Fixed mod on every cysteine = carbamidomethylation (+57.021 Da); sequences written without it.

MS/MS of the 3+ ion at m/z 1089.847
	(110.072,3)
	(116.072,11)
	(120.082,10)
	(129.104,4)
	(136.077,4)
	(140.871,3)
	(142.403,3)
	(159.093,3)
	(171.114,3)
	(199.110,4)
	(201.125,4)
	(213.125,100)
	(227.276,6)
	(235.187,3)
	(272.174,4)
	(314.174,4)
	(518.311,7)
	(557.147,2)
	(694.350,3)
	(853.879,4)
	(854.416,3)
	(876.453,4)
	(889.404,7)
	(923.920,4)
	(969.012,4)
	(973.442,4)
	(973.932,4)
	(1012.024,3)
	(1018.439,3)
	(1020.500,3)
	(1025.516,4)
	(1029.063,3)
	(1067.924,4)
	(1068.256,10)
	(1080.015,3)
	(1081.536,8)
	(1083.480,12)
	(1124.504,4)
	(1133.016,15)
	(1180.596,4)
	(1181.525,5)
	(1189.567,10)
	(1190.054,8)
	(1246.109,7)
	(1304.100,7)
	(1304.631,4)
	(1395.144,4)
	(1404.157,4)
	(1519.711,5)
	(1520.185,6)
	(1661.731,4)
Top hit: MSFSSNLNHYGMTHVASVSDVLLDNSFTPP, 90%
PTMs: none | Calculated monoisotopic mass: 3266.5012 Da | Bonds covered: 13 of 29 | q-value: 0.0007 | Protein: Acetyl-CoA carboxylase 1 (ACACA, Q13085) | Species: Homo sapiens | Order taken from the database: M1-H9, G11-V15, S17-V18, S19-D20, D24-S26
Peaks accounted for: {"110.07": "imm H", "116.07": "y1", "120.08": "imm F", "136.08": "imm Y", "171.11": "int. VA", "199.11": "int. TP", "213.13": "y2", "314.17": "y3", "853.88": "b15++", "889.40": "b16++", "923.92": "b17-H2O++", "973.44": "b18-H2O++", "973.93": "b18-NH3++", "1018.44": "b9", "1083.48": "b20++", "1124.50": "b21-NH3++", "1133.02": "b21++", "1181.53": "b10", "1189.57": "b22++", "1246.11": "b23++", "1304.63": "y12", "1395.14": "b26-H2O++", "1404.16": "b26++", "1519.71": "b28-NH3++"}

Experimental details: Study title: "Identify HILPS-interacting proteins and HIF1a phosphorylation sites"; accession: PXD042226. The sample derives from Homo sapiens. Conditions of this sample: material: RNA pull-down eluate; treatment: bait: biotinylated sense HILPS RNA. Proteolysis: trypsin. Instrument: Q Exactive (fragmentation by HCD).